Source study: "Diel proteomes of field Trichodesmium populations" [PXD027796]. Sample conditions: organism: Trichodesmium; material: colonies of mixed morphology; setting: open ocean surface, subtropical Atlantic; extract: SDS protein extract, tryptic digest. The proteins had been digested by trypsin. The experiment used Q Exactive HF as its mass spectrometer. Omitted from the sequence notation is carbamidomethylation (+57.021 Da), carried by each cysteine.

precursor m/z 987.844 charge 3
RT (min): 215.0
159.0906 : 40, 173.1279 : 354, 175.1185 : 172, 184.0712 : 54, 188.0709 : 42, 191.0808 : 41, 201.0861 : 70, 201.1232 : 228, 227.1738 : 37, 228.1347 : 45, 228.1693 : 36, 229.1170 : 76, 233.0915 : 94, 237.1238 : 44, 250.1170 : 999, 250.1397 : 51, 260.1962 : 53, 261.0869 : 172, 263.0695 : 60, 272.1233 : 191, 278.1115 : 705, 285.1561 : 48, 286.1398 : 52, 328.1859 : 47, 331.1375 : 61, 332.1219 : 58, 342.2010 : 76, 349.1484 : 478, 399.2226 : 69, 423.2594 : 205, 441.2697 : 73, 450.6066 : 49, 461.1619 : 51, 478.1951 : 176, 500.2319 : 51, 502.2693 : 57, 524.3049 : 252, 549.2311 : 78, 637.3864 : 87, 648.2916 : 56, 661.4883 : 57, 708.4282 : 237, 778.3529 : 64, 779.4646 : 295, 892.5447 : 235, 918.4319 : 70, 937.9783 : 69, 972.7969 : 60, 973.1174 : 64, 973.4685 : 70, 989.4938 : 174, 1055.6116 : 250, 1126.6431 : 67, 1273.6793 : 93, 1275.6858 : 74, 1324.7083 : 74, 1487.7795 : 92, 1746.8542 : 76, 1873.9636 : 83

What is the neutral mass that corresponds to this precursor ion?
Applying (m/z − 1.00728) × 3 yields 2960.510 Da.

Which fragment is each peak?
- 260.1962: y2 +IK
- 423.2594: y3 +Y
- 524.3049: y4 +T
- 637.3864: y5 +L
- 708.4282: y6 +A
- 779.4646: y7 +A
- 892.5447: y8 +L
- 1055.6116: y9 +Y
- 1126.6431: y10 +A
- 1273.6793: y11 +M[+15.9949]
- 1487.7795: y13 +VD
- 1873.9636: y16 +KEE
- 278.1115: b2 +NY
- 349.1484: b3 +A
- 478.1951: b4 +E
- 549.2311: b5 +A
- 648.2916: b6 +V
- 989.4938: b9 +DLI
- 918.4319: b16^2
- 1324.7083: y12-CH4SO
- 261.0869: b2-NH3
- 331.1375: b3-H2O
- 332.1219: b3-NH3
- 461.1619: b4-NH3
- 250.1170: a2
- 201.0861: internal-AE
- 201.1232: internal-DL-CO
- 227.1738: internal-LI
- 228.1693: internal-VK
- 229.1170: internal-DL
- 263.0695: internal-DM[+15.9949]
- 272.1233: internal-AEA
- 286.1398: internal-AVD
- 328.1859: internal-VDL
- 342.2010: internal-DLI
- 399.2226: internal-AVDL
- 441.2697: internal-VDLI

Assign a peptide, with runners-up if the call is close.
NYAEAVDLIVKEEVDM[+15.9949]AYLAALTYIK
Probability: 0.99

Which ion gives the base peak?
m/z 250.1170 is identified as a2, representing the first 2 residues (NY), charge 1+, minus CO.

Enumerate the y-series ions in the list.
y2, y3, y4, y5, y6, y7, y8, y9, y10, y11, y13 and y16.

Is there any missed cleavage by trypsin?
The chain stayed uncut after K11, which makes 1.

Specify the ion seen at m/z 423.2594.
m/z 423.2594, ion y3, the last 3 residues (YIK), charge 1+.